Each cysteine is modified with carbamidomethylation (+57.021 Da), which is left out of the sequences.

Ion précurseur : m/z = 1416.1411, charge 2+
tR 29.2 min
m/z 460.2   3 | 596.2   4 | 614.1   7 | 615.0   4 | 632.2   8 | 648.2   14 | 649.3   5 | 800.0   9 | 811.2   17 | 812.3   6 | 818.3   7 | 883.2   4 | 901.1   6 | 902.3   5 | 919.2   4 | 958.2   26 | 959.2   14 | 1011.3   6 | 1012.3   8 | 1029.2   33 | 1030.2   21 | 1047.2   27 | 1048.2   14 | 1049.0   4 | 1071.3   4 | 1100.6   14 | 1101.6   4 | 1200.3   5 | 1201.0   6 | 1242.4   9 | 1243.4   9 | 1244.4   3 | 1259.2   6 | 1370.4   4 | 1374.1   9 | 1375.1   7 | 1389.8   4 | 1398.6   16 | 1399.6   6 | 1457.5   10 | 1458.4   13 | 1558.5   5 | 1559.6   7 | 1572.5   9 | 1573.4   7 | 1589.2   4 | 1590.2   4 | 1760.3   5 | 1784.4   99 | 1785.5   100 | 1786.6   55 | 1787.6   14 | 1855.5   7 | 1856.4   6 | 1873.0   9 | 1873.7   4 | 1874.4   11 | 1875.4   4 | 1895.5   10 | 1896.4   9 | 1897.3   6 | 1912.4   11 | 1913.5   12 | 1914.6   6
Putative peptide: TSQDTVWTQPDDSQGNIFYGMVWR
Est. probability: 99%
Close rivals: nothing close
Mods: none; Theoretical neutral mass: 2830.2657 Da; Precursor mass error: +0.7 ppm; Intensity explained: 68%; Bonds covered: 13 of 23; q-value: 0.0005; Protein match: TonB-dependent receptor BfrD (bfrD, A0ABM9IQM6); Protein positions: 337-360; Precursor neutral mass: 2830.268 Da
Fragment matches: {"460.2": "y3", "648.2": "y5", "811.2": "y6", "958.2": "y7", "1071.3": "y8", "1370.4": "y11", "1457.5": "y12", "1572.5": "y13", "1784.4": "y15", "1912.4": "y16", "1100.6": "y18^2", "1200.3": "y20^2", "632.2": "b6", "818.3": "b7", "919.2": "b8", "1047.2": "b9", "1259.2": "b11", "1374.1": "b12", "1760.3": "b16", "1873.7": "b17", "1895.5": "y16-17", "614.1": "b6-18", "800.0": "b7-18", "901.1": "b8-18", "1029.2": "b9-18", "1855.5": "b17-18", "1242.4": "y10 or b11-17", "649.3": "y5 M+1", "812.3": "y6 M+1", "959.2": "y7 M+1", "1048.2": "b9 M+1", "1375.1": "b12 M+1", "1573.4": "y13 M+1", "1785.5": "y15 M+1", "1896.4": "y16-17 M+1", "1913.5": "y16 M+1"}

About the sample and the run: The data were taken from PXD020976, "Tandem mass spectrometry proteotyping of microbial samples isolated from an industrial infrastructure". Protease: trypsin. For these measurements the instrument was LTQ Orbitrap. Fragment tolerance: 0.5 m/z.